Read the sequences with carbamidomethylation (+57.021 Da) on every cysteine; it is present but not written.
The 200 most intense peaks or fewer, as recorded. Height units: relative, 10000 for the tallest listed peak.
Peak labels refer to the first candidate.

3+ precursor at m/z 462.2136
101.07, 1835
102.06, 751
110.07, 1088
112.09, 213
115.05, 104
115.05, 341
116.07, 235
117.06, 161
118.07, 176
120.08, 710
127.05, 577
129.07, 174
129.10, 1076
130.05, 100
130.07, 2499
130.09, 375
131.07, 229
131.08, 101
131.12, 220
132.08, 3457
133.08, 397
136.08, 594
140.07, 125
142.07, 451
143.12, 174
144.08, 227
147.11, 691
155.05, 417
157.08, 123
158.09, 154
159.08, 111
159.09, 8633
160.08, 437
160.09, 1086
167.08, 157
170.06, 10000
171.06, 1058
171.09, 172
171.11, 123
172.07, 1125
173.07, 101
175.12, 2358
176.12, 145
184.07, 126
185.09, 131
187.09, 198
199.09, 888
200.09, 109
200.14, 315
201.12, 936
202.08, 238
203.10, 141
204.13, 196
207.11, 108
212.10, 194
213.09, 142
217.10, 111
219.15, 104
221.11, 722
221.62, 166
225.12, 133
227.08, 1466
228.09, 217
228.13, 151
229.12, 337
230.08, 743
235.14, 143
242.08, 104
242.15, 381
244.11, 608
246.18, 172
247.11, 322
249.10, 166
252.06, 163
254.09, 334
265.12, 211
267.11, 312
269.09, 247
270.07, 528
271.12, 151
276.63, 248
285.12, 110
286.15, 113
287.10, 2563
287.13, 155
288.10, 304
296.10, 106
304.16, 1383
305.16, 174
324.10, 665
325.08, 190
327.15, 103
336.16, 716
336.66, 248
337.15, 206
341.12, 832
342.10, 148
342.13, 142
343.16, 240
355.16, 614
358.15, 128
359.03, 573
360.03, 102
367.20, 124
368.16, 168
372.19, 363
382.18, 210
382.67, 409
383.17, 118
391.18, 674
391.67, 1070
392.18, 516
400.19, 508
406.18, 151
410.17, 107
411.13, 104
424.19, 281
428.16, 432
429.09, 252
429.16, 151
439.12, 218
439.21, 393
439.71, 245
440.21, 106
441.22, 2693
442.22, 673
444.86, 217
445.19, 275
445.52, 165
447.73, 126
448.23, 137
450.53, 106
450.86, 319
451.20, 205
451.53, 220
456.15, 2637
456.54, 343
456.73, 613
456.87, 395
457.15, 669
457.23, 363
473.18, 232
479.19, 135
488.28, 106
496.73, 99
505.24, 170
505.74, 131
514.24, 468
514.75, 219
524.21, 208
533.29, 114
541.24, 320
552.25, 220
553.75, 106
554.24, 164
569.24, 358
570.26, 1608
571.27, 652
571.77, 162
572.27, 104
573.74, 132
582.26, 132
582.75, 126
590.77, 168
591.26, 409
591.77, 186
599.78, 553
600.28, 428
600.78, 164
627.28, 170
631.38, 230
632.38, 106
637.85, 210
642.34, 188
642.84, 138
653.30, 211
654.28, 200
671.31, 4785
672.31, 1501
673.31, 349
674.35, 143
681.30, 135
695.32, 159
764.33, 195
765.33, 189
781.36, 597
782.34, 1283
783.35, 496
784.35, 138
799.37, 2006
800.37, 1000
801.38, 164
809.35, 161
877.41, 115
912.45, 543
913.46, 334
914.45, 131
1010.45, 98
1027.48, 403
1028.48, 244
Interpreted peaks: y1 at 175.12, y2 at 304.16, y3 at 441.22, y3++ at 221.11, y4 at 570.26, y5 at 671.31, y5++ at 336.16, y6 at 799.37, y6++ at 400.19, y7 at 912.45, y7++ at 456.73, y8 at 1027.48, y8++ at 514.24, y10++ at 599.78, b2 at 244.11, b3 at 358.15, b4 at 473.18, b9++ at 541.24, y1-NH3 at 158.09, y2-H2O at 286.15, y2-NH3 at 287.13, y3-NH3 at 424.19, y4-H2O at 552.25, y4-H2O++ at 276.63, y5-H2O at 653.30, y5-NH3 at 654.28, y5-H2O++ at 327.15, y6-H2O at 781.36, y6-NH3 at 782.34, y6-H2O++ at 391.18, y6-NH3++ at 391.67, y7-H2O++ at 447.73, y8-NH3 at 1010.45, y8-H2O++ at 505.24, y10-H2O++ at 590.77, y10-NH3++ at 591.26, b3-NH3 at 341.12, b4-NH3 at 456.15, b5-NH3 at 569.24, parent-NH3+++ at 456.54, int. GN at 172.07, int. DL-CO at 201.12, int. ND-CO at 202.08, int. DL at 229.12, int. ND at 230.08, int. LQ at 242.15, int. EH-H2O at 249.10, int. EH at 267.11, int. GND at 287.10, int. NDL at 343.16, int. TEH at 368.16, Imm-Q at 101.07, Imm-E at 102.06, Imm-H at 110.07, Imm-R-NH3 at 112.09, Imm-W at 159.09, Imm-W isotope at 160.09, int. GN isotope at 173.07, y1 isotope at 176.12, y3++ isotope at 221.62, int. GND isotope at 288.10, y2 isotope at 305.16, y5++ isotope at 336.66, b3-NH3 isotope at 342.13, y6-NH3++ isotope at 392.18, y3 isotope at 442.22, y7-H2O++ isotope at 448.23, parent-NH3+++ isotope at 456.87, y7++ isotope at 457.23, y8-H2O++ isotope at 505.74, y8++ isotope at 514.75, y4 isotope at 571.27, y4 2nd isotope at 572.27, y10-NH3++ isotope at 591.77, y10++ isotope at 600.28, y10++ 2nd isotope at 600.78, y5 isotope at 672.31, y5 2nd isotope at 673.31, y6-NH3 isotope at 783.35, y6-NH3 2nd isotope at 784.35, y6 isotope at 800.37, y6 2nd isotope at 801.38, y7 isotope at 913.46, y7 2nd isotope at 914.45, y8 isotope at 1028.48
Sequence: WGNDLQTEHER
Conf.: 99%
Mods: none; Theoretical neutral mass: 1383.6167 Da; Error: +1.6 ppm; Backbone bonds with an ion: 10 of 10; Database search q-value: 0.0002; Protein match: Asparagine--tRNA ligase (asnS, A3DBI2); Species: Acetivibrio thermocellus; Stretches of unproven order: none

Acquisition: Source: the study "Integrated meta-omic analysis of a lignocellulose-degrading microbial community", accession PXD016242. Experimental condition: organism: SEM1b microbial consortium (Ruminiclostridium thermocellum, Coprothermobacter proteolyticus, Methanothermobacter thermautotrophicus and others); material: cells from culture; medium: spruce cellulose medium; time: 23 h. Peptides were generated by digestion with trypsin. Instrument used: Q Exactive. Fragmentation used: HCD.